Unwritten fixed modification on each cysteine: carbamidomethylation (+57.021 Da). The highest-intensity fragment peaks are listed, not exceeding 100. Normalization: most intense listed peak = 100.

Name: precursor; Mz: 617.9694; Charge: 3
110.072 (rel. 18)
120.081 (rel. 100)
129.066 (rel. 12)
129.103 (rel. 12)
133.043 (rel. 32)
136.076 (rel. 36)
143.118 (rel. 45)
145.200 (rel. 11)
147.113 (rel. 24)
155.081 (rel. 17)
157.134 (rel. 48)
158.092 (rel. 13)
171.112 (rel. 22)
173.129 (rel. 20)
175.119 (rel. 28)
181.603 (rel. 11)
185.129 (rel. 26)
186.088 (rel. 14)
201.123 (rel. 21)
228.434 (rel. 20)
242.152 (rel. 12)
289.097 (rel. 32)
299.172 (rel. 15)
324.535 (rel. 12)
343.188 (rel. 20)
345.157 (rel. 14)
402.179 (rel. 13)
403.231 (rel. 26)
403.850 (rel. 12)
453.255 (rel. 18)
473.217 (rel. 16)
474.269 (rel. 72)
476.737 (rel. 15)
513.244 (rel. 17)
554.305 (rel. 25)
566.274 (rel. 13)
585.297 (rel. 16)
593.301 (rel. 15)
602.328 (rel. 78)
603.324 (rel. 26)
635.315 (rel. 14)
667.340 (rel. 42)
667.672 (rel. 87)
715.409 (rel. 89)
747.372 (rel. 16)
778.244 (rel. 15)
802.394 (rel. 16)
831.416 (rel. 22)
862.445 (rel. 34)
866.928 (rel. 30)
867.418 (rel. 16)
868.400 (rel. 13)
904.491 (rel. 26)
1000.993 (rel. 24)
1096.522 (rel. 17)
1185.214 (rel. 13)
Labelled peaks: y1 175.119, y3 403.231, y4 474.269, y5 602.328, y6 715.409, y7 862.445, b2 185.129, b3 345.157, b4 473.217, y1-NH3 158.092, y5-NH3 585.297, a2 157.134, internal-QAV 299.172, internal-LCQ 402.179, imm C(cam) 133.043
Call: ALCQITDSTM[+15.9949]LQAVER (firm, 99%)
Modified residues: oxidation on M10
Theoretical neutral mass: 1850.8866 Da
Precursor mass error: -0.1 ppm
Intensity explained: 35%
Protein match: Coatomer subunit gamma-1 (Copg1, Q4AEF8)
Location: 127-142
Taxon: Rattus norvegicus
Order taken from the database: A1-L2, I5-T9, V14-E15

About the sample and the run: Taxonomy: Rattus norvegicus. Conditions of this sample: material: decellularized polycaprolactone fiber reinforced biotube. Digestion protease: trypsin. Precursors were fragmented using HCD; instrument: Orbitrap Fusion.